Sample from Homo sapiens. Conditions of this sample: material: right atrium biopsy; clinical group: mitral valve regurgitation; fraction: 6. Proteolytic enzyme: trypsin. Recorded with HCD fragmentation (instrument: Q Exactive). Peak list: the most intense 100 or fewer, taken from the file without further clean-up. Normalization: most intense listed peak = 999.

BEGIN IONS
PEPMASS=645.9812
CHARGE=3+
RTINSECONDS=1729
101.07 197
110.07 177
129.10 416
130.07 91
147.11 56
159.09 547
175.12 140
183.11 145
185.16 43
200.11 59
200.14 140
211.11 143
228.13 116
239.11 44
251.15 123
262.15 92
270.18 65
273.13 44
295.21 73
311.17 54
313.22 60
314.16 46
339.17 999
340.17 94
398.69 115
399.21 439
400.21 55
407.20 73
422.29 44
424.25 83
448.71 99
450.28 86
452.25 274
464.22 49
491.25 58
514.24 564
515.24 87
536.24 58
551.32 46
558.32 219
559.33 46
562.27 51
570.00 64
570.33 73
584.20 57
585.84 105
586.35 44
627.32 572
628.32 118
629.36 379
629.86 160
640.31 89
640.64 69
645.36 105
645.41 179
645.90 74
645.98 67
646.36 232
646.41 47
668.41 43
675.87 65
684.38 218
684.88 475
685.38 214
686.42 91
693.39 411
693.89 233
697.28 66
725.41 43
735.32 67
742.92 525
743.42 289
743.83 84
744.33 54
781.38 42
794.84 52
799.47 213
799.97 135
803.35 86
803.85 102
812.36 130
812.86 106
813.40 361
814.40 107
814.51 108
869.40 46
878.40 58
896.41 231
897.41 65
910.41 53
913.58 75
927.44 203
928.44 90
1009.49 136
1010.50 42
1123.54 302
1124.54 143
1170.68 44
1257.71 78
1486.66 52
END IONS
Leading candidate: AKLHTDDDLNWLDHSR
ID confidence: almost certain
PTMs: none | Molecular formula: C83H126N26O28 | Calculated mass: 1934.9235 Da | Error: -0.9 ppm | Explained intensity: 46% | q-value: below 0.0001 | Organism: Homo sapiens | Observed mass: 1934.922 Da
Assignments:
* 110.07 = imm H
* 159.09 = imm W
* 175.12 = y1
* 183.11 = b2-NH3
* 200.11 = y3^2
* 200.14 = b2
* 228.13 = internal-LN
* 239.11 = internal-HT
* 251.15 = internal-LH
* 262.15 = y2
* 295.21 = b3-H2O
* 313.22 = b3
* 314.16 = y5^2
* 398.69 = y6-NH3^2
* 399.21 = y3
* 400.21 = y3 M+1
* 407.20 = y6^2
* 422.29 = a4
* 448.71 = b8^2
* 450.28 = b4
* 464.22 = y7^2
* 514.24 = y4
* 515.24 = y4 M+1
* 562.27 = b10^2
* 627.32 = y5
* 628.32 = y5 M+1
* 640.31 = prec-NH3^3
* 640.64 = prec-NH3^3 M+1
* 645.98 = prec^3
* 735.32 = y12-NH3^2
* 743.83 = y12^2
* 744.33 = y12^2 M+1
* 781.38 = b7
* 803.35 = y13-H2O^2
* 803.85 = y13-NH3^2
* 812.36 = y13^2
* 812.86 = y13^2 M+1
* 813.40 = y6
* 814.40 = y6 M+1
* 878.40 = b8-H2O
* 896.41 = b8
* 897.41 = b8 M+1
* 910.41 = y7-NH3
* 927.44 = y7
* 928.44 = y7 M+1
* 1009.49 = b9
* 1010.50 = b9 M+1
* 1123.54 = b10
* 1124.54 = b10 M+1
* 1486.66 = y12